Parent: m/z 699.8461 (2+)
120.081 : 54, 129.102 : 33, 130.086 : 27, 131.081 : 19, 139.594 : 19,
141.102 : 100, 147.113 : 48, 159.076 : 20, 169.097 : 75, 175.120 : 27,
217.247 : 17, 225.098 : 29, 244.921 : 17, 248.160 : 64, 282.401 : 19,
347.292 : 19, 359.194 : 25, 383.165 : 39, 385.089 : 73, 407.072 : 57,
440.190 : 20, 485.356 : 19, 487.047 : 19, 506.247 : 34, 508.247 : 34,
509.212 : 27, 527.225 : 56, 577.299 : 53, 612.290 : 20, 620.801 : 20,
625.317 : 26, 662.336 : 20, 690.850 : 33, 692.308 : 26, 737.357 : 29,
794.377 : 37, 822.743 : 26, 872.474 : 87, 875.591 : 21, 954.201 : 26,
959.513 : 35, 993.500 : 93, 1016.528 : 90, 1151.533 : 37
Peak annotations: 147.113 (y1) | 248.160 (y2) | 506.247 (y4) | 662.336 (y6) | 872.474 (y8) | 959.513 (y9) | 1016.528 (y10) | 577.299 (y11^2) | 159.076 (b2) | 383.165 (b4) | 440.190 (b5) | 527.225 (b6) | 737.357 (b8) | 794.377 (b9) | 1151.533 (b12) | 129.102 (y1-H2O) | 130.086 (y1-NH3) | 359.194 (y3-H2O) | 509.212 (b6-H2O) | 131.081 (a2) | 690.850 (precursor-H2O^2) | 225.098 (int. SH) | 625.317 (int. PLGVEE)
Possible peptides: {"SASHGSPLGVEETK": "99%"}
Elemental formula: C58H95N17O23
Calculated mass: 1397.6787 Da
Mass error: -0.7 ppm
Backbone bonds with an ion: 10 of 13
Neutral mass: 1397.678 Da
Residues whose order the peaks leave open: S1-A2, P7-L8

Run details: Peptides were produced with trypsin as the protease. Instrument used: Q Exactive HF. Fragmentation used: HCD.